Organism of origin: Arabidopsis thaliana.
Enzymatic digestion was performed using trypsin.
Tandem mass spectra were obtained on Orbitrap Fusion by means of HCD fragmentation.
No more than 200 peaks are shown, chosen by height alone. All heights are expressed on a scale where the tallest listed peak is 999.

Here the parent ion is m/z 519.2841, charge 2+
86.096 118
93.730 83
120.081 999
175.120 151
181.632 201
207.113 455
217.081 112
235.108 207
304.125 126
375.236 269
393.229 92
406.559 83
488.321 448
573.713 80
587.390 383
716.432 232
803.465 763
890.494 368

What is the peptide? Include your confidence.
FSSEVISLR (confidence 99%)

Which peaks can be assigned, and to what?
175.120 → y1
375.236 → y3
488.321 → y4
587.390 → y5
716.432 → y6
803.465 → y7
890.494 → y8
235.108 → b2
393.229 → y7-H2O++
207.113 → a2
217.081 → internal-SE
86.096 → Imm-L/I
120.081 → Imm-F

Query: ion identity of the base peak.
For m/z 120.081, the assignment is Imm-F: the immonium ion of phenylalanine.

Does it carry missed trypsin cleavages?
Missed cleavages: none.

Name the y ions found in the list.
y1, y3, y4, y5, y6, y7 and y8.

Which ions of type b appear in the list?
b2.